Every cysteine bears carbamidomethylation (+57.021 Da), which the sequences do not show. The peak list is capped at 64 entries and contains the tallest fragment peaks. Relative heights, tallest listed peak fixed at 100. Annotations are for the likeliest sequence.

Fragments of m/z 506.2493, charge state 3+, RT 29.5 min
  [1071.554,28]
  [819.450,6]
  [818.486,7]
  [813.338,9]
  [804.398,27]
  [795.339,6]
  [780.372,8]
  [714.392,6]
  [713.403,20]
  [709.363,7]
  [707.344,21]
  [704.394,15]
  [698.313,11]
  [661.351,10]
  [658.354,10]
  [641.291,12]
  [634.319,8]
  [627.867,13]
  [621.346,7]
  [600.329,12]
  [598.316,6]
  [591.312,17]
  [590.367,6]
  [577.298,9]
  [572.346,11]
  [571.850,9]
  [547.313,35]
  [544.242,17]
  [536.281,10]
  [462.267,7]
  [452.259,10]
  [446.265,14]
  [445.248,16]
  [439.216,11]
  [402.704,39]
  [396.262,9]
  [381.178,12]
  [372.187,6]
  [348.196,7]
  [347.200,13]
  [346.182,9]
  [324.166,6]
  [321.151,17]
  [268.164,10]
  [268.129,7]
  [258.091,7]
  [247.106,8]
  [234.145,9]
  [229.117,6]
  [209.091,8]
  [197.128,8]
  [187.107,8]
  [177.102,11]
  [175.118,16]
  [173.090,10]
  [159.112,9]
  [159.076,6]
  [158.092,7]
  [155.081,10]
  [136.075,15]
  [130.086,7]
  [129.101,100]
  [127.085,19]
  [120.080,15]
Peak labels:
234.145 → y2 +SK
381.178 → y3 +M(ox)
544.242 → y4 +Y
641.291 → y5 +P
321.151 → y5^2+
698.313 → y6 +G
813.338 → y7 +D
462.267 → b4
591.312 → b5 +E
704.394 → b6 +L
129.101 → y1-H2O
130.086 → y1-NH3
577.298 → y5-CH4SO
634.319 → y6-CH4SO
795.339 → y7-H2O
445.248 → b4-NH3
136.075 → immonium Y
Interpretation: KLGYELDGPYM(ox)SK
Estimated probability: 99%
Competing matches: none close
Mods: oxidation on M11 | Elemental formula: C68H105N15O22S | Calculated monoisotopic mass: 1515.7279 Da | Precursor mass error: -1.2 ppm | Explained intensity: 34% | Bond coverage: 8 of 12 | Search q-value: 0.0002 | From protein: Elongator complex protein 3 (elpc-3, Q23651) | Species: Caenorhabditis elegans | Stretches of unproven order: K1-Y4, S12-K13

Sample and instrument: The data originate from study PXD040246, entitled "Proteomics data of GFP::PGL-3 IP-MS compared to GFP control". Sample source (organism): Caenorhabditis elegans. Experimental condition: material: embryos; treatment: heat stress (26 °C); extract: GFP-Trap immunoprecipitation. Protease for the digest: trypsin. The mass spectrometer used was Orbitrap Exploris 480, with HCD as the fragmentation method.